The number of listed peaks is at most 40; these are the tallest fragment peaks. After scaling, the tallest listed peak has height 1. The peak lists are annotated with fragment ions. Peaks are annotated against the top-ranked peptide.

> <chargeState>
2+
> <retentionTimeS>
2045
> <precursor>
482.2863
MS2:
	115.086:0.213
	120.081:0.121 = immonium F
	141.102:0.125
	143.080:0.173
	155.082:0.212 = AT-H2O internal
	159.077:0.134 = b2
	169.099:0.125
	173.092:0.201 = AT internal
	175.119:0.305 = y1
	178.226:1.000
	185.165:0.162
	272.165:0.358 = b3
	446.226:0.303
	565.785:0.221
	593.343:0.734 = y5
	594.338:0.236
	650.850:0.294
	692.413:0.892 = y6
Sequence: SAIVVFATR, probability 0.95
Modified residues: none | Molecular formula: C44H74N12O12 | Theoretical neutral mass: 962.5549 Da | Intensity explained: 51% | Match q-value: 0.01 | Neutral mass: 962.558 Da | Residues the ladder does not order: S1-A2, V5-T8

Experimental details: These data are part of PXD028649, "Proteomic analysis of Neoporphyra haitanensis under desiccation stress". The specimen is from Pyropia haitanensis. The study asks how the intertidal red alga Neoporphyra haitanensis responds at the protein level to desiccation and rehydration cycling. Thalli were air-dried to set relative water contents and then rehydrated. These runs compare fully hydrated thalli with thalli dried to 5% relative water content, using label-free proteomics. Recorded for this sample: material: thalli; treatment: hydrated (control). Protease used: trypsin. Data were collected with HCD fragmentation on Orbitrap Fusion Lumos.